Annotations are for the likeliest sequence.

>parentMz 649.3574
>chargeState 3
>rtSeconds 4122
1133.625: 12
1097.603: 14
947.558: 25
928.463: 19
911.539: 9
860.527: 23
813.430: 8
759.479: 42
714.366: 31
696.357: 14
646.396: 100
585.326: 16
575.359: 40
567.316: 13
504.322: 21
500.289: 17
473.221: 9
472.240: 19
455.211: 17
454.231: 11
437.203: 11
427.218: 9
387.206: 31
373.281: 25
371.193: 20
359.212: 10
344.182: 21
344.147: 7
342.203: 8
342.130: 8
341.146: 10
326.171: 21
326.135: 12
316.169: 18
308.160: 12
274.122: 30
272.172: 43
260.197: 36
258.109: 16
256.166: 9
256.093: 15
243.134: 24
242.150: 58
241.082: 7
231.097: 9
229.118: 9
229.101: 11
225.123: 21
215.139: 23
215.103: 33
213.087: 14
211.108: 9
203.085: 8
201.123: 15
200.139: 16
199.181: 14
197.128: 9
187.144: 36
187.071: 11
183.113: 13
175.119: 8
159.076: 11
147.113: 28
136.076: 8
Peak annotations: y1 = 147.11; y2 = 260.20; y3 = 373.28; y3(2+) = 187.14; y4 = 504.32; y5 = 575.36; y6 = 646.40; y7 = 759.48; y8 = 860.53; y9 = 947.56; y11 = 1133.63; y11(2+) = 567.32; b2 = 242.15; b3 = 371.19; b4 = 472.24; b5 = 585.33; b6 = 714.37; b7 = 813.43; b8 = 928.46; b2-NH3 = 225.12; b4-H2O = 454.23; b4-NH3 = 455.21; b6-H2O = 696.36; int AS = 159.08; int DA = 187.07; int TL-H2O = 197.13; int EV-CO = 201.12; int AM = 203.09; int EV-H2O = 211.11; int ET-H2O = 213.09; int VD = 215.10; int TL = 215.14; int EV = 229.12; int ET = 231.10; int LE = 243.13; int IAA = 256.17; int QE = 258.11; int AAM = 274.12; int AML = 316.17; int EVD-H2O = 326.14; int ETL-H2O = 326.17; int LEV = 342.20; int EVD = 344.15; int ETL = 344.18; int IAAM = 387.21; int ETLE = 473.22
First choice: LQETLEVDASTIAAMLLK - 99%
Modifications: none; Elemental formula: C85H148N20O29S; Precursor mass error: +3.2 ppm; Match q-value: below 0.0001; Taxon: Aliivibrio salmonicida; Order taken from the database: L1-Q2

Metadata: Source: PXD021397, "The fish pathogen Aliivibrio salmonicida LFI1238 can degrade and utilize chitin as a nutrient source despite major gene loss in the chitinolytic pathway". The origin of the sample is Aliivibrio salmonicida LFI1238. The sample: strain: LFI1238; medium: minimal medium with 1% beta-chitin as sole carbon source; time: mid-exponential phase. The digestion used trypsin. Instrument and fragmentation method: Q Exactive, HCD.